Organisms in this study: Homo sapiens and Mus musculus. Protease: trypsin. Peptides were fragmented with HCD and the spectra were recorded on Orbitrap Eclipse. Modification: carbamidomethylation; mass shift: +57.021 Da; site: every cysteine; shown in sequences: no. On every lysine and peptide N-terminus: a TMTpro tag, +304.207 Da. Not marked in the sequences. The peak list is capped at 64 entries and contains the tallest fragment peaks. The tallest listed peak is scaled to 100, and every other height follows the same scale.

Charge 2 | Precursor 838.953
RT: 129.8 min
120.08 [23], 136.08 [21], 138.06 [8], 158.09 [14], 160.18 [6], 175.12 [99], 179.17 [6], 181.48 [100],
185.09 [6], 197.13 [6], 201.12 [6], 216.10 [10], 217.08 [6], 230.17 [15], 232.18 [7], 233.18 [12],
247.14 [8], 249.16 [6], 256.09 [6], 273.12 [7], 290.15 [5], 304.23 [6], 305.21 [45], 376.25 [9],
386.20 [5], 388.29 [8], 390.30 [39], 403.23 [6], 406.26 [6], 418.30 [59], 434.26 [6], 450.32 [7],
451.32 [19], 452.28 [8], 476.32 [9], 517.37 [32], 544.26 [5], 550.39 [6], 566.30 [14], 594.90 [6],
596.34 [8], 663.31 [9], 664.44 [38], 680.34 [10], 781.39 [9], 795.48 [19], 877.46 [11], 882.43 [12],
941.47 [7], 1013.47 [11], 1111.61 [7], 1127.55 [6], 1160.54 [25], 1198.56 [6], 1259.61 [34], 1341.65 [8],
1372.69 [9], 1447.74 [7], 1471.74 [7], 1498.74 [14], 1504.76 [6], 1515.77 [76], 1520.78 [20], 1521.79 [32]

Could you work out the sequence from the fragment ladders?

The precursor's neutral mass is 1675.891 Da, given m/z 838.953 and charge 2+.

From the C-terminus, the y series, with water plus one proton (19.018) as its origin:
y1 175.12: +156.10 = R
y2 290.15: +115.03 = D
y3 403.23: +113.08 = L/I
y4 566.30: +163.07 = Y
y5 680.34: +114.04 = N
y6 781.39: +101.05 = T
y7 882.43: +101.04 = T
y8 1013.47: +131.04 = M
y9 1160.54: +147.07 = F
y10 1259.61: +99.07 = V
Gap from the last y ion to MH+: 417.29 = L/I with the terminal +304.21

b series (read from the N-terminus; start 1.007, a proton):
b1 418.30: +417.29 = L/I with the terminal +304.21
b2 517.37: +99.07 = V
b3 664.44: +147.07 = F
b4 795.48: +131.04 = M
b? 1111.61: +316.13 = tentatively C(+57.02) + R, order unknown

The peptide in the match is IVFMTTNYIDR, at 1675.893 Da by calculation. The steps do not tell L from I, so the letters chosen there are not shown by the ladders.

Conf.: 99%
Peak identities:
| m/z | ion |
|---|---|
| 120.08 | imm(F) |
| 136.08 | imm(Y) |
| 158.09 | y1-NH3 |
| 175.12 | y1 |
| 216.10 | internal-TN |
| 247.14 | internal-VF |
| 273.12 | y2-NH3 |
| 290.15 | y2 |
| 305.21 | intact tag |
| 386.20 | y3-NH3 |
| 390.30 | a1 |
| 403.23 | y3 |
| 418.30 | b1 |
| 517.37 | b2 |
| 566.30 | y4 |
| 663.31 | y5-NH3 |
| 664.44 | b3 |
| 680.34 | y5 |
| 781.39 | y6 |
| 795.48 | b4 |
| 882.43 | y7 |
| 1013.47 | y8 |
| 1111.61 | b7 |
| 1160.54 | y9 |
| 1259.61 | y10 |